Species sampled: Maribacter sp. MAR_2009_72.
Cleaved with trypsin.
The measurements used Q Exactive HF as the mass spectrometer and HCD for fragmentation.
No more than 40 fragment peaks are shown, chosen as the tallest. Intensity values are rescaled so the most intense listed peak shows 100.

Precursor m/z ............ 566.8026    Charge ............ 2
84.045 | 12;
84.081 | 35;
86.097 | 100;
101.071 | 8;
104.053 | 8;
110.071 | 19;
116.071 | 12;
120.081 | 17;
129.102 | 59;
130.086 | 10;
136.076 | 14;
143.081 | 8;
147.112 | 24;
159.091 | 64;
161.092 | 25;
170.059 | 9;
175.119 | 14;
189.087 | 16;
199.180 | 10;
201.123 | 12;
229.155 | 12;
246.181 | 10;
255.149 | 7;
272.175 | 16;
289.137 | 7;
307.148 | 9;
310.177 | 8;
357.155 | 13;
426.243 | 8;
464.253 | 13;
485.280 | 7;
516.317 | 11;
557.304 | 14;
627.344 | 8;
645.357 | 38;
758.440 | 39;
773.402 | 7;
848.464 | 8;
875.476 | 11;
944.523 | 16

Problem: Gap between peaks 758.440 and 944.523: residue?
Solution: Observed 186.083, residue mass 186.079, matched to tryptophan (W).

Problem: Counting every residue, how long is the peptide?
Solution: A total of 10 residues.

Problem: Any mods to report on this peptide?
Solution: No, none to report.

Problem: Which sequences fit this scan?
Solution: TSWIENGVVK
Posterior probability: 99%

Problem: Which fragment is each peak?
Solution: 86.097 = immonium L/I | 159.091 = immonium W | 129.102 = y1-H2O | 758.440 = y7 | 645.357 = y6 | 84.081 = immonium K-NH3 | 161.092 = a2 | 147.112 = y1 | 189.087 = b2 | 944.523 = y8 | 464.253 = y8-NH3++ | 357.155 = b3-H2O | 84.045 = immonium E-H2O | 229.155 = y2-NH3 | 516.317 = y5 | 130.086 = y1-NH3 | 246.181 = y2 | 627.344 = y6-H2O

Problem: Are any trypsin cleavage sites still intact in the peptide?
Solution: The peptide contains none.

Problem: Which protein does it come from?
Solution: Predicted Zn-dependent protease or its inactivated homolog (SAMN05192545_0851, A0ABY0U6G1, Maribacter dokdonensis), residues 301 to 310 (not unique: other genes encoding it, 2).

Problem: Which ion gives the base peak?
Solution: The annotation at m/z 86.097 is immonium L/I, which stands for the immonium ion of leucine or isoleucine.

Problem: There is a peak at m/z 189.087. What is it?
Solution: That's b2 at m/z 189.087, in other words the first 2 residues (TS), charge 1+.